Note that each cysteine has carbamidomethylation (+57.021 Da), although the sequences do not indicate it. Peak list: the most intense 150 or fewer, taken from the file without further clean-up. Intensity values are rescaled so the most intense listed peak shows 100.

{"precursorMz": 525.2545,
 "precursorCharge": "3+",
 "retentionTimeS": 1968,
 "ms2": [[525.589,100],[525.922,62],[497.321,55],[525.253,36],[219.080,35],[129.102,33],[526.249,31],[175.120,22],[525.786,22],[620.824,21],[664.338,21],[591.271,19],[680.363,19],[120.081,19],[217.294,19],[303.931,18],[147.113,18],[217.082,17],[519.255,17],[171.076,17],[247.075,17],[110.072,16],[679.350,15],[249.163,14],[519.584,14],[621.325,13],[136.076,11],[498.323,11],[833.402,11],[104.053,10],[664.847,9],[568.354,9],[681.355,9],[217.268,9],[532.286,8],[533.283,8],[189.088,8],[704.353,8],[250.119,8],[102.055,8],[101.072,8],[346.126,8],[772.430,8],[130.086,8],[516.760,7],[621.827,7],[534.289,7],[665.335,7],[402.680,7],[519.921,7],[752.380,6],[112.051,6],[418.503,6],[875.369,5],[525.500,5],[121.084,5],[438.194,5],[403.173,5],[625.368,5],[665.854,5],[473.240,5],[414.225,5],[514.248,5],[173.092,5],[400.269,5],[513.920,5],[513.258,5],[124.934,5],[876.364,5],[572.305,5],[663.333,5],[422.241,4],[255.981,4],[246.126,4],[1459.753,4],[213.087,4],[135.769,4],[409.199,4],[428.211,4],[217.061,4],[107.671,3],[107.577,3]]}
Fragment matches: y(4) at 497.321, precursor+++ at 525.253, a(2) at 219.080, y(1) at 175.120, y(11)++ at 620.824, y(12)++ at 664.338, precursor-H2O+++ at 519.255, b(2) at 247.075, y(4)++ at 249.163, y(11)++ isotope at 621.325, y(4) isotope at 498.323, immonium M at 104.053, y(5) at 568.354, y(11)++ 2nd isotope at 621.827, b(8) at 875.369, y(3) at 400.269, y(10)++ at 572.305, internal PSKD at 428.211
Suggested sequence: DMSPSKDNMAPPKR - confident, 99%
Mass error: +1.8 ppm; Bonds covered: 8 of 13; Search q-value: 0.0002; Precursor neutral mass: 1572.742 Da; Order not shown by the fragments: D1-M2, S5-N8, P12-K13

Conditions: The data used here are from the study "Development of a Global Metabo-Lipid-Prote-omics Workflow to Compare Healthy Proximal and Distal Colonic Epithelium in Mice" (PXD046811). In terms of species, the sample is from Mus musculus. Proteins were subjected to digestion with trypsin. Data were collected with HCD fragmentation on Q Exactive HF-X.